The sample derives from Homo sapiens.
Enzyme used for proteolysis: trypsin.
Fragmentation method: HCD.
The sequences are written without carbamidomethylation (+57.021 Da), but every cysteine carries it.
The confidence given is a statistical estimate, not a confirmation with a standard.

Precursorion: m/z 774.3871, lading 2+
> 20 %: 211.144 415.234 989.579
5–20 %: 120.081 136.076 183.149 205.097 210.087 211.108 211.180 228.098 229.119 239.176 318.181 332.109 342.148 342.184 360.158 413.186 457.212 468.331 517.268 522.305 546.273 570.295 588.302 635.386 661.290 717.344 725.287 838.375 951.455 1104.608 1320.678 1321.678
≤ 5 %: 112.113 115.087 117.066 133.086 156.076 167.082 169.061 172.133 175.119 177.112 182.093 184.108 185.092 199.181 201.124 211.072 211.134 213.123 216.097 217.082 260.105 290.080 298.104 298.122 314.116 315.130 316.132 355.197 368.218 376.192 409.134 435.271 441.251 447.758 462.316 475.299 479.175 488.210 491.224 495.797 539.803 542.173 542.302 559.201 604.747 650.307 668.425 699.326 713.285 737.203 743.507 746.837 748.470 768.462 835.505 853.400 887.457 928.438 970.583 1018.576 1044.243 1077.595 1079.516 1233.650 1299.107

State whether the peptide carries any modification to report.
Yes, the peptide has acetylation on the N-terminus.

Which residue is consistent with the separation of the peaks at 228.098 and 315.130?
That is a gap of 87.032, so it matches serine (S) (residue mass 87.032).

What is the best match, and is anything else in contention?
[Acetyl]-GQSEDPGSLLSLFR 0.99

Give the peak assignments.
mz,ion
120.081,F immonium
175.119,y1
210.087,b2-H2O
211.072,b2-NH3
228.098,b2
298.104,b3-NH3
315.130,b3
332.109,SED internal
355.197,PGSL internal
435.271,y3
522.305,y4
542.173,b5-NH3
559.201,b5
635.386,y5
748.470,y6
835.505,y7
989.579,y9
1104.608,y10
1233.650,y11
1320.678,y12
1321.678,y12 13C

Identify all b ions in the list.
b2, b3 and b5.

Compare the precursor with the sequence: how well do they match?
Using the theoretical m/z of 774.3886, one obtains an error of -2.0 ppm.

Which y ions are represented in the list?
y1, y3, y4, y5, y6, y7, y9, y10, y11 and y12.